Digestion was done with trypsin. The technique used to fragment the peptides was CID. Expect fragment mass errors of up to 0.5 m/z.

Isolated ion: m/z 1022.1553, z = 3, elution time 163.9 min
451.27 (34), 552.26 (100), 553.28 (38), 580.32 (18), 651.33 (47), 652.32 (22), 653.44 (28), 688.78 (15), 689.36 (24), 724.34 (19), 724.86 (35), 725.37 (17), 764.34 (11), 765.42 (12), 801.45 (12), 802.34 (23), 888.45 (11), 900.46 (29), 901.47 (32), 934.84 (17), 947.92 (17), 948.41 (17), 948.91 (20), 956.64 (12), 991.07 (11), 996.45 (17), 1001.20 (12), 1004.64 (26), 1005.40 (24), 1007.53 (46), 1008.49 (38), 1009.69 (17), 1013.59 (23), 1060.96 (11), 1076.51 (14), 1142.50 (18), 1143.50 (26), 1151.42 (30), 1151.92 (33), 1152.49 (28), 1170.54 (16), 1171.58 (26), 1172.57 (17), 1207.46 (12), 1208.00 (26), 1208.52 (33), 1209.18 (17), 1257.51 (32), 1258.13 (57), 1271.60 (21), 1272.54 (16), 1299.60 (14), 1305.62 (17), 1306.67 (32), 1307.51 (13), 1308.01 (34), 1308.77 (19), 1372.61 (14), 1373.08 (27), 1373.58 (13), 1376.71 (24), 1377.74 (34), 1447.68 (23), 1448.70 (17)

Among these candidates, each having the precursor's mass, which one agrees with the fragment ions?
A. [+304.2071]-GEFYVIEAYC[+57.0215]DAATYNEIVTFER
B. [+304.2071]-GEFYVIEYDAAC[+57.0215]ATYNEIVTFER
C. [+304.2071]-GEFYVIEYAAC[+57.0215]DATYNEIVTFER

Choose C, [+304.2071]-GEFYVIEYAAC[+57.0215]DATYNEIVTFER. Matched b and y ions by option: 12 for A, 12 for B and 14 for C.

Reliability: confident
Explained peaks:
451.27,y3
552.26,y4
651.33,y5
764.34,y6
1007.53,y8
1170.54,y9
1271.60,y10
801.45,b4
900.46,b5
1013.59,b6
1305.62,b8
1376.71,b9
1447.68,b10
948.41,b14++
1151.42,b17++
1257.51,b19++
1308.01,b20++
888.45,b13-H2O++
553.28,y4 M+1
652.32,y5 M+1
1272.54,y10 M+1
1448.70,b10 M+1